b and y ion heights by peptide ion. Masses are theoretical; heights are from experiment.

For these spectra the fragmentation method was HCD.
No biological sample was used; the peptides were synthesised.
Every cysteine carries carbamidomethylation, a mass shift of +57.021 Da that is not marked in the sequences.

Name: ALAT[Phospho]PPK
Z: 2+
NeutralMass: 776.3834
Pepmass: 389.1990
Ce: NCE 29
mzs: [147.113, 185.128, 244.166, 341.218, 353.680, 593.269, 706.354]
intensities: [22, 34, 16, 100, 8, 48, 6]
annotation: ["y1", "b2", "y2", "y3", "y6++", "y5", "y6"]

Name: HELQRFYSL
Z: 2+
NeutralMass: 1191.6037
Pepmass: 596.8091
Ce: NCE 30
mzs: [110.071, 132.102, 219.134, 267.109, 332.680, 380.193, 406.214, 487.746, 508.251, 531.262, 664.353, 685.367, 811.421, 813.425, 926.509, 974.484, 1055.552, 1061.516]
intensities: [66, 3, 10, 53, 8, 7, 10, 31, 6, 25, 3, 7, 4, 22, 100, 6, 79, 2]
annotation: ["imm H", "y1", "y2", "b2", "b5++", "b3", "b6++", "b7++", "b4", "b8++", "b5", "y5", "b6", "y6", "y7", "b7", "y8", "b8"]

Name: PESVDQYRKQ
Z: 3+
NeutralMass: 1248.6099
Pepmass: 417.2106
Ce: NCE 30
mzs: [147.076, 227.103, 275.171, 297.672, 314.135, 361.701, 413.203, 419.214, 431.272, 468.749, 488.230, 512.265, 528.230, 552.278, 576.786, 594.336, 722.394, 837.421, 936.490, 1023.522]
intensities: [70, 57, 15, 4, 30, 28, 10, 44, 33, 32, 5, 99, 25, 8, 71, 73, 44, 100, 11, 5]
annotation: ["y1", "b2", "y2", "y4++", "b3", "y5++", "b4", "y6++", "y3", "y7++", "b8++", "y8++", "b5", "b9++", "y9++", "y4", "y5", "y6", "y7", "y8"]

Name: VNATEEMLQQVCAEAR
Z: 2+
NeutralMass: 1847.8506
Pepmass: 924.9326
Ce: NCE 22
mzs: [175.119, 246.156, 375.199, 446.236, 606.266, 644.289, 705.335, 775.329, 818.377, 833.393, 888.413, 961.452, 1016.472, 1074.536, 1144.530, 1205.577, 1243.599, 1334.619]
intensities: [18, 27, 27, 27, 91, 18, 45, 27, 9, 64, 36, 100, 27, 45, 27, 27, 36, 18]
annotation: ["y1", "y2", "y3", "y4", "y5", "b6", "y6", "b7", "y14++", "y7", "b8", "y8", "b9", "y9", "b10", "y10", "b11", "y11"]

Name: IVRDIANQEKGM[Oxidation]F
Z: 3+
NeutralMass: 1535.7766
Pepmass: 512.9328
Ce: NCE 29
mzs: [166.086, 213.160, 242.648, 299.190, 391.730, 435.195, 455.759, 484.288, 498.238, 597.372, 612.838, 627.281, 662.819, 668.409, 686.356, 712.354, 755.339, 782.452, 869.382, 910.510, 1039.553]
intensities: [52, 13, 26, 9, 13, 4, 9, 43, 30, 65, 26, 48, 17, 100, 22, 9, 13, 35, 13, 4, 9]
annotation: ["y1", "b2", "b4++", "b5++", "b7++", "y7++", "b8++", "b4", "y4", "b5", "b11++", "y5", "y11++", "b6", "b12++", "y12++", "y6", "b7", "y7", "b8", "b9"]

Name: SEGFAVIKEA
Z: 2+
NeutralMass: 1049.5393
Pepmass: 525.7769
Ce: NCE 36
mzs: [217.082, 219.098, 274.103, 347.193, 421.172, 460.277, 492.209, 559.345, 591.277, 630.382, 777.451, 834.472]
intensities: [100, 2, 65, 99, 4, 40, 6, 14, 3, 20, 2, 11]
annotation: ["b2", "y2", "b3", "y3", "b4", "y4", "b5", "y5", "b6", "y6", "y7", "y8"]

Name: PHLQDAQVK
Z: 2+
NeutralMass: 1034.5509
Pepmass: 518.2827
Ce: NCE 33
mzs: [147.113, 235.119, 246.181, 296.148, 331.666, 348.203, 374.240, 395.696, 445.277, 469.756, 476.262, 560.304, 591.289, 662.326, 688.362, 790.384, 801.446, 889.453, 938.505]
intensities: [34, 100, 17, 2, 3, 8, 5, 1, 18, 74, 6, 11, 13, 13, 28, 22, 71, 5, 9]
annotation: ["y1", "b2", "y2", "b5++", "b6++", "b3", "y3", "b7++", "y4", "y8++", "b4", "y5", "b5", "b6", "y6", "b7", "y7", "b8", "y8"]